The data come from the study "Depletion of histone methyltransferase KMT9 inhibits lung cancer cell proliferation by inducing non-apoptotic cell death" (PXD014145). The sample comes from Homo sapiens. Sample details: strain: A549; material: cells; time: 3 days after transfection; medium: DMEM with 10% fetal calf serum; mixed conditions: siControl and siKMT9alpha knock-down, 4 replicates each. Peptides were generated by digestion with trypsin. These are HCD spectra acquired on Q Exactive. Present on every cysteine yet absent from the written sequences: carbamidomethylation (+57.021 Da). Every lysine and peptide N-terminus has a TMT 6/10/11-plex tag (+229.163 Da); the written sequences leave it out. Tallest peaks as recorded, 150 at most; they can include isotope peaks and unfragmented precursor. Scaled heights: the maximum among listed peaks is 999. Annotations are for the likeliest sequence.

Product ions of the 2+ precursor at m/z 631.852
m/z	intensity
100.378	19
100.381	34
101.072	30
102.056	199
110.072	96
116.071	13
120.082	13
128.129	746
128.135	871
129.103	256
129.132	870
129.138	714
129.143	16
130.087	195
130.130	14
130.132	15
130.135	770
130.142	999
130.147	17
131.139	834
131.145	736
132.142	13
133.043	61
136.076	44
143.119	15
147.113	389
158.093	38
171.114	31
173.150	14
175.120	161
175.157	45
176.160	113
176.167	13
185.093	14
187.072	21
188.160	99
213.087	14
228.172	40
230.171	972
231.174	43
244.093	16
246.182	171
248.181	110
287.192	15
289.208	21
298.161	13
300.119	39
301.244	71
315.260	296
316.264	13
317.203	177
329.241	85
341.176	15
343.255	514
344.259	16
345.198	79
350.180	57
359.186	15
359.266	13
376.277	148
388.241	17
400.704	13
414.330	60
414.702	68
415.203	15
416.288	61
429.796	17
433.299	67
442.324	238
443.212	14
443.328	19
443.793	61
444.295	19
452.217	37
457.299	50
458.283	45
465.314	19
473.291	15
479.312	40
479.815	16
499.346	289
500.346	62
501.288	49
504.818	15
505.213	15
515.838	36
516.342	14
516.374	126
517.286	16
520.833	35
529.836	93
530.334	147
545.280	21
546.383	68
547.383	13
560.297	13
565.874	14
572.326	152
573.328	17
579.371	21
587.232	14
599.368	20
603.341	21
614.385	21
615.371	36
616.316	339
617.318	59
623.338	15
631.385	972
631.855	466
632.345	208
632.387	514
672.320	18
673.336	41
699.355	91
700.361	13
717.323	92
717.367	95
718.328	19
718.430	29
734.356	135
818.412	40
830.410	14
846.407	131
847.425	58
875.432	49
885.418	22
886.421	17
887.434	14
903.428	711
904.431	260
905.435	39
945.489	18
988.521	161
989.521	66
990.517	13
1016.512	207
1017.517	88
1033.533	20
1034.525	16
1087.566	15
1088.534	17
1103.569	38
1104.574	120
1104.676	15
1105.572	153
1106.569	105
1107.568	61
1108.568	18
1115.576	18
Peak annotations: 376.28 y1 +K; 433.30 y2 +G; 546.38 y3 +I; 718.43 y5 +GD; 345.20 b1 +D; 545.28 b3 +AE; 717.32 b5 +GD; 830.41 b6 +I; 317.20 a1; 388.24 a2; 517.29 a3; 623.34 precursor-NH3²⁺; 631.86 precursor²⁺; 102.06 imm(E); 230.17 intact tag; 128.13 tag reporter; 128.14 tag reporter; 129.13 tag reporter; 129.14 tag reporter; 129.14 tag reporter; 130.13 tag reporter; 130.13 tag reporter; 130.14 tag reporter; 130.14 tag reporter; 130.15 tag reporter; 131.14 tag reporter; 131.15 tag reporter; 132.14 tag reporter isotope; 231.17 intact tag isotope; 547.38 y3 isotope; 718.33 b5 isotope
Call: DAEGDIGK, probability 90%
Formula: C48[13C]8H93N11[15N]2O19 | Intensity explained: 47% | Backbone bonds with an ion: 5 of 7 | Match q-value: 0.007 | Protein match: Very large A-kinase anchor protein (CRYBG3, Q68DQ2) | Organism: Homo sapiens